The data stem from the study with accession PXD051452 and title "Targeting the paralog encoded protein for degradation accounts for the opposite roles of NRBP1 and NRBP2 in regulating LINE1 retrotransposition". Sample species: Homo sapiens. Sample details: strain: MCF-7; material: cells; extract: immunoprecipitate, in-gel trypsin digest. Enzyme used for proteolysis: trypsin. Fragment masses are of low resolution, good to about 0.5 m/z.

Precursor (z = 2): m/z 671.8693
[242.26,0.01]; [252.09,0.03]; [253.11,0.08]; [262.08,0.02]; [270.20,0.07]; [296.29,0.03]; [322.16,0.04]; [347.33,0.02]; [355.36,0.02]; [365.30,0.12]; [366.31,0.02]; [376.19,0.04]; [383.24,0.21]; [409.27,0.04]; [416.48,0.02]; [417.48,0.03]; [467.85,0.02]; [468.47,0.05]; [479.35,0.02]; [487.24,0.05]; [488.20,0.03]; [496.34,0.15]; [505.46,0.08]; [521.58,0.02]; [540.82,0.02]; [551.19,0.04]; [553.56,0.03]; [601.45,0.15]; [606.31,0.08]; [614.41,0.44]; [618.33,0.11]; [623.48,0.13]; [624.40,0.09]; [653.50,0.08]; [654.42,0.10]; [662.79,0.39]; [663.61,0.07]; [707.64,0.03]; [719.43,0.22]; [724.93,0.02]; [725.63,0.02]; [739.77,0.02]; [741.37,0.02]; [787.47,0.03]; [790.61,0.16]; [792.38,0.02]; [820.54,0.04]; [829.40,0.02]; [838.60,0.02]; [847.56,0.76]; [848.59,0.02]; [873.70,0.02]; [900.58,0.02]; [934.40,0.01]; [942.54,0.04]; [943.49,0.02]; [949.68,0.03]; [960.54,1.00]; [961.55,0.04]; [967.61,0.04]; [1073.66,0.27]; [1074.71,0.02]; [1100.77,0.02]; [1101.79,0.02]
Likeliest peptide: [Delta:H(2)C(2)]-DKILGATIENSR 85%
Precursor mass error: -0.9 ppm | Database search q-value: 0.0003 | Source protein: Keratin, type I cytoskeletal 19 (KRT19, P08727) | Location: 139-150 | Order taken from the database: N10-R12
Fragment assignments:
[242.26,0.01] (unassigned); [252.09,0.03] (b2-H2O); [253.11,0.08] (b2-NH3); [262.08,0.02] (unassigned); [270.20,0.07] (b2); [296.29,0.03] (unassigned); [322.16,0.04] (unassigned); [347.33,0.02] (unassigned); [355.36,0.02] (a3); [365.30,0.12] (b3-H2O); [366.31,0.02] (unassigned); [376.19,0.04] (y3); [383.24,0.21] (b3); [409.27,0.04] (unassigned); [416.48,0.02] (unassigned); [417.48,0.03] (unassigned); [467.85,0.02] (unassigned); [468.47,0.05] (a4); [479.35,0.02] (b4-NH3); [487.24,0.05] (y4-H2O); [488.20,0.03] (unassigned); [496.34,0.15] (b4); [505.46,0.08] (y4); [521.58,0.02] (unassigned); [540.82,0.02] (unassigned); [551.19,0.04] (unassigned); [553.56,0.03] (unassigned); [601.45,0.15] (y11^2); [606.31,0.08] (b6-H2O); [614.41,0.44] (unassigned); [618.33,0.11] (y5); [623.48,0.13] (unassigned); [624.40,0.09] (unassigned); [653.50,0.08] (unassigned); [654.42,0.10] (unassigned); [662.79,0.39] (precursor-H2O^2); [663.61,0.07] (unassigned); [707.64,0.03] (unassigned); [719.43,0.22] (y6); [724.93,0.02] (unassigned); [725.63,0.02] (unassigned); [739.77,0.02] (unassigned); [741.37,0.02] (unassigned); [787.47,0.03] (unassigned); [790.61,0.16] (y7); [792.38,0.02] (unassigned); [820.54,0.04] (b8-H2O); [829.40,0.02] (y8-H2O); [838.60,0.02] (b8); [847.56,0.76] (y8); [848.59,0.02] (y8 iso1); [873.70,0.02] (unassigned); [900.58,0.02] (unassigned); [934.40,0.01] (unassigned); [942.54,0.04] (y9-H2O); [943.49,0.02] (unassigned); [949.68,0.03] (b9-H2O); [960.54,1.00] (y9); [961.55,0.04] (y9 iso1); [967.61,0.04] (b9); [1073.66,0.27] (y10); [1074.71,0.02] (y10 iso1); [1100.77,0.02] (unassigned); [1101.79,0.02] (unassigned)